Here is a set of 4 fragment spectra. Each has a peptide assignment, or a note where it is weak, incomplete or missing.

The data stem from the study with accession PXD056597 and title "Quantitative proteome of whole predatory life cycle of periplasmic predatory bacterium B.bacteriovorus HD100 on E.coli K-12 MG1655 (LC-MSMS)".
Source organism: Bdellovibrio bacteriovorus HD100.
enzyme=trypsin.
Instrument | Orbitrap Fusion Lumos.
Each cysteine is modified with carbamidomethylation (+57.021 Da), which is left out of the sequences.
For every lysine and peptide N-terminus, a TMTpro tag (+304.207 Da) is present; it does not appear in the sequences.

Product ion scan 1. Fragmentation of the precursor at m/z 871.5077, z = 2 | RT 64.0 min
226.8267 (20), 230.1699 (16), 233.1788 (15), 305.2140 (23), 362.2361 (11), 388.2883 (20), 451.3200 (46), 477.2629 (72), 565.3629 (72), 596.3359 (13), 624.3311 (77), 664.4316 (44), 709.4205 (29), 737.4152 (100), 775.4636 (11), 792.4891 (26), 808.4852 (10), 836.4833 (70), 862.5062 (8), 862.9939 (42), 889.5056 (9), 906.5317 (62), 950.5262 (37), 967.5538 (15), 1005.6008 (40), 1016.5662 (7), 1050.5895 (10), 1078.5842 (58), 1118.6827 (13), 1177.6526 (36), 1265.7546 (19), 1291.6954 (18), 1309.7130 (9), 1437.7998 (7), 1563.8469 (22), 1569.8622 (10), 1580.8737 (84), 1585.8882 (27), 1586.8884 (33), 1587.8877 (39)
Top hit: GDFIVNQVNK
Estimated confidence: very strong, 99%
Stretches of unproven order: none
Ions assigned:
305.2140 intact tag
362.2361 b1
451.3200 y1
477.2629 b2
565.3629 y2
596.3359 a3
624.3311 b3
664.4316 y3
709.4205 a4
737.4152 b4
775.4636 y4-NH3
792.4891 y4
808.4852 a5
836.4833 b5
862.5062 precursor-H2O++
862.9939 precursor-NH3++
889.5056 y5-NH3
906.5317 y5
950.5262 b6
1005.6008 y6
1050.5895 a7
1078.5842 b7
1118.6827 y7
1177.6526 b8
1265.7546 y8
1291.6954 b9

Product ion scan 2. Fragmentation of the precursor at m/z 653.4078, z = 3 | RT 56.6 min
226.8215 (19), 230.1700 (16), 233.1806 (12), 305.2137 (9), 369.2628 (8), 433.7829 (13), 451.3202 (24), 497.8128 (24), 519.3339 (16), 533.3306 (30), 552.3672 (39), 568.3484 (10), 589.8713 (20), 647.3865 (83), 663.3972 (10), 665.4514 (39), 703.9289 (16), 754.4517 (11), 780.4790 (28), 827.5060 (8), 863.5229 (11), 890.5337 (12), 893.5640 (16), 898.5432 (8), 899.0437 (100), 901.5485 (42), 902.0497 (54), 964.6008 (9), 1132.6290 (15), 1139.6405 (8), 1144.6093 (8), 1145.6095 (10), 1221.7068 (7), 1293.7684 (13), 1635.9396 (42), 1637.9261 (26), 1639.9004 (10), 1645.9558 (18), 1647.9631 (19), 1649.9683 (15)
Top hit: KEQALDITK
Estimated confidence: weak, 50%
Other contenders: KEQALDLTK, weak, 50%
Ions assigned under the best match:
305.2137 intact tag
369.2628 b1++
433.7829 b2++
451.3202 y1
497.8128 b3++
533.3306 b4++
552.3672 y2
589.8713 b5++
647.3865 b6++
665.4514 y3
703.9289 b7++
754.4517 b8++
780.4790 y4
893.5640 y5
964.6008 y6
1221.7068 y8
1293.7684 b6

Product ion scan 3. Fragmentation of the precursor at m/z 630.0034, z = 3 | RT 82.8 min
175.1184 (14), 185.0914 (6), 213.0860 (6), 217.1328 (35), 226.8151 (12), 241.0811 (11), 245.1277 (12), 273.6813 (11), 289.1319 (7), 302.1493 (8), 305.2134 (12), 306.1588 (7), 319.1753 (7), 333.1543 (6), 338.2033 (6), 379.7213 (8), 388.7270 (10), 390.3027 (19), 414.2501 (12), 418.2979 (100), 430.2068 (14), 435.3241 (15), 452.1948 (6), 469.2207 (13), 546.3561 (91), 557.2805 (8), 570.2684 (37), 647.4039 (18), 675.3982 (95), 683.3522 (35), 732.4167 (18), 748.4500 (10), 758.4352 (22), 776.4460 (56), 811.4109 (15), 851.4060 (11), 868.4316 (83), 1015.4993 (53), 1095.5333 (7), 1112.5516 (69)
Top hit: LQETPFGQLTYMR
Estimated confidence: very strong, 99%
Stretches of unproven order: none
Ions assigned:
175.1184 y1
217.1328 internal PF-CO
245.1277 internal PF
289.1319 y2-NH3
302.1493 internal PFG
305.2134 intact tag
306.1588 y2
333.1543 internal FGQ
390.3027 a1
418.2979 b1
430.2068 internal PFGQ
452.1948 y3-NH3
469.2207 y3
546.3561 b2
570.2684 y4
647.4039 a3
675.3982 b3
683.3522 y5
748.4500 a4
758.4352 b4-H2O
776.4460 b4
811.4109 y6
851.4060 y7-NH3
868.4316 y7
1015.4993 y8
1095.5333 y9-NH3
1112.5516 y9

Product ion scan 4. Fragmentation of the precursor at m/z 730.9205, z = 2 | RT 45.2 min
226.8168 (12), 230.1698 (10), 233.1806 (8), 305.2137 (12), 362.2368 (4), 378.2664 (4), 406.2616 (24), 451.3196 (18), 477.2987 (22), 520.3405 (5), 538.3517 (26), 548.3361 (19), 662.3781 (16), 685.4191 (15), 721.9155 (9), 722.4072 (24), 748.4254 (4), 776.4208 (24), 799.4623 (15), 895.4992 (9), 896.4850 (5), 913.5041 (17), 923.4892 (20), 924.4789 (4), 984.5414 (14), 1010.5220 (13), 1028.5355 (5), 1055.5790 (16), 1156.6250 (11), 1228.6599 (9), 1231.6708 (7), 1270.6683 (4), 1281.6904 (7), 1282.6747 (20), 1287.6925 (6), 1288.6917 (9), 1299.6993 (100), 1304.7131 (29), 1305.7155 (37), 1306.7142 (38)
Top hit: TAANNFSK
Estimated confidence: very strong, 99%
Stretches of unproven order: none
Ions assigned:
305.2137 intact tag
378.2664 a1
406.2616 b1
451.3196 y1
477.2987 b2
520.3405 a3
538.3517 y2
548.3361 b3
662.3781 b4
685.4191 y3
721.9155 precursor-H2O++
722.4072 precursor-NH3++
748.4254 a5
776.4208 b5
799.4623 y4
895.4992 y5-H2O
896.4850 y5-NH3
913.5041 y5
923.4892 b6
984.5414 y6
1010.5220 b7
1055.5790 y7